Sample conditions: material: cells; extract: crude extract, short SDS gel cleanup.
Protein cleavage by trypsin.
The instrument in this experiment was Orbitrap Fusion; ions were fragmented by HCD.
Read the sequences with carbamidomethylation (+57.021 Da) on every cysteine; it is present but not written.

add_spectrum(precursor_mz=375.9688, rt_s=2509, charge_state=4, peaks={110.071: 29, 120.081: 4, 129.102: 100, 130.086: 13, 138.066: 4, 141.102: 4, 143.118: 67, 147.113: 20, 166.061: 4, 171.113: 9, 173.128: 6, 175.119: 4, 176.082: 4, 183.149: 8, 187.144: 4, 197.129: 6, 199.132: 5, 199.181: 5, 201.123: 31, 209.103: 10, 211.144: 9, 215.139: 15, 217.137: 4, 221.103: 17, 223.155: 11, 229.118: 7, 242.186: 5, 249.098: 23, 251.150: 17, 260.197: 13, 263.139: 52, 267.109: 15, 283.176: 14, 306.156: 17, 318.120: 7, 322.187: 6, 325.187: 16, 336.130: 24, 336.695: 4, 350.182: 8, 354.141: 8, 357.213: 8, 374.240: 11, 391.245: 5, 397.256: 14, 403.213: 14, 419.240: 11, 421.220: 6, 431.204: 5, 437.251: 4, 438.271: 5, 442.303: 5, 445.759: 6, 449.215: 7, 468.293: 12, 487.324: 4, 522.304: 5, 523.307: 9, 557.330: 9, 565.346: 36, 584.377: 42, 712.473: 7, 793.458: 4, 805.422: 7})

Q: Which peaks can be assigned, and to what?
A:
m/z 147.113: y(1)
m/z 260.197: y(2)
m/z 397.256: y(3)
m/z 199.132: y(3)²⁺
m/z 468.293: y(4)
m/z 565.346: y(5)
m/z 283.176: y(5)²⁺
m/z 793.458: y(7)
m/z 267.109: b(2)
m/z 354.141: b(3)
m/z 129.102: y(1)-H2O
m/z 130.086: y(1)-NH3
m/z 242.186: y(2)-H2O
m/z 249.098: b(2)-H2O
m/z 336.130: b(3)-H2O
m/z 449.215: b(4)-H2O
m/z 805.422: b(7)-H2O
m/z 403.213: b(7)-H2O²⁺
m/z 306.156: int(PAH)
m/z 322.187: int(AHL)
m/z 357.213: int(KLD)
m/z 419.240: int(IPAH)
m/z 442.303: int(SIKL)
m/z 110.071: H immonium

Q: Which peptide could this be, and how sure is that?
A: EHSIKLDIPAHLK
Reliability: 99%

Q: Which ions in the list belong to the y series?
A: y1, y2, y3, y4, y5 and y7.

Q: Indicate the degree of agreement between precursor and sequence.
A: The error is +0.1 ppm, given a calculated m/z of 375.9688.